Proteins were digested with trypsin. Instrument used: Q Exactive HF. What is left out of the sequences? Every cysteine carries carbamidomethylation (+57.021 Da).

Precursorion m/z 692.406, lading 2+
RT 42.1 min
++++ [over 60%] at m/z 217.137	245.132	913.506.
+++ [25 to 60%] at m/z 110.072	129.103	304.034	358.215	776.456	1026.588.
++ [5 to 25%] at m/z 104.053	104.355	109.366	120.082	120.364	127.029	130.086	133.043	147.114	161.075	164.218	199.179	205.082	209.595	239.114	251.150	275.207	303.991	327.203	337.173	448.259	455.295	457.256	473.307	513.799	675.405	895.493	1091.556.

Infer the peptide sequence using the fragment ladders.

The precursor's neutral mass is 1382.797 Da, given m/z 692.406 and charge 2+.

y ladder, read from the C-terminal end, beginning with water plus a proton (19.018):
y1 147.114: +128.096 = K
y2 275.207: +128.093 = K
y4 473.307: +198.100 = a gap, perhaps P + T
y6 675.405: +202.098 = possibly T + T
y7 776.456: +101.051 = T
y8 913.506: +137.050 = H
y9 1026.588: +113.082 = L/I
The last y ion falls 357.22 short of MH+, which corresponds to a stretch of undetermined residues

We read the b series from the N-terminus, starting from a proton (1.007):
b2 245.132: +244.125 = a gap, perhaps F + P, or L/I + M
b3 358.215: +113.083 = L/I

What the steps support is [244.125 Da]LLHT[202.098 Da][198.100 Da]KK; they leave the rest open. Any L could be I.

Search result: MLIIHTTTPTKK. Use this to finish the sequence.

244.125: ML, 244.125 by calculation
202.098: TT, 202.095 by calculation
198.100: PT, 198.100 by calculation
The whole peptide comes to 1382.796 Da, against 1382.797 measured.

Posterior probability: 99%
Annotated peaks:
imm M	104.053
imm H	110.072
y(1)-H2O	129.103
y(1)-NH3	130.086
y(1)	147.114
a(2)	217.137
int HT	239.114
b(2)	245.132
int IH	251.150
y(2)	275.207
int PTK	327.203
b(3)	358.215
y(8)-H2O²⁺	448.259
y(4)-H2O	455.295
y(8)²⁺	457.256
y(4)	473.307
y(9)²⁺	513.799
y(6)	675.405
y(7)	776.456
y(8)-H2O	895.493
y(8)	913.506
y(9)	1026.588